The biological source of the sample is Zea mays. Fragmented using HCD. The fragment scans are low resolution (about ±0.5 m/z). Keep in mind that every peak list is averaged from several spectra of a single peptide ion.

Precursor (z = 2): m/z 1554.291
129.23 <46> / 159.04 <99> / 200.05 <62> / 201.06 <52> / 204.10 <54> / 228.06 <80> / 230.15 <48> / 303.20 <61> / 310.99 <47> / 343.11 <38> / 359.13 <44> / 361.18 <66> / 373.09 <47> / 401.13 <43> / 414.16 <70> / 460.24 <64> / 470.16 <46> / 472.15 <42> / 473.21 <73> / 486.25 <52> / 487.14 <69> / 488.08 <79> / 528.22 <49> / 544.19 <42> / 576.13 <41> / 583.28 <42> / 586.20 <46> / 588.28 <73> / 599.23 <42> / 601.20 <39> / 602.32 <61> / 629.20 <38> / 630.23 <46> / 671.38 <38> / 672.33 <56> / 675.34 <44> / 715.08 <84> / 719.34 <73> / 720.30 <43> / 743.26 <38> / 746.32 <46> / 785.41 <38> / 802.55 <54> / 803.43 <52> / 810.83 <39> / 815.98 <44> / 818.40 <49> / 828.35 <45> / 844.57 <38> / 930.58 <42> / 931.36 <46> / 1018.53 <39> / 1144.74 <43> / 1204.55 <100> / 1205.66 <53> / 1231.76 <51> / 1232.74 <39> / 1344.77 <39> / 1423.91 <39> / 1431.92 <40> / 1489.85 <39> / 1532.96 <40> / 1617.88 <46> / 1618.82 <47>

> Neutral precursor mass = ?
From (m/z − 1.00728) × 2 we get 3106.567 Da.

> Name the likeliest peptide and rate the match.
AVGSTGMAAGQFLDLAGATALGEAEVMQVLTK
ID confidence: 99%
Alternatives: none found

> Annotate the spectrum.
1204.55: y11
228.06: b3
473.21: b6
588.28: y5
719.34: y6
361.18: y3
460.24: y4
200.05: a3
1205.66: y11 isotope
818.40: y7
931.36: b11
1617.88: y16
586.20: b7-H2O
746.32: b9
675.34: b8
720.30: y6 isotope
1018.53: y9
1489.85: y14

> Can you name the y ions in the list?
y3, y4, y5, y6, y7, y9, y11, y14 and y16.

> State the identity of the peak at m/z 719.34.
The ion y6 gives the peak at m/z 719.34; it corresponds to the last 6 residues (MQVLTK), charge 1+.

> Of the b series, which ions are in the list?
b3, b6, b8, b9 and b11.

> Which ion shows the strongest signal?
Peak at m/z 1204.55, assigned y11: the last 11 residues (GEAEVMQVLTK), charge 1+.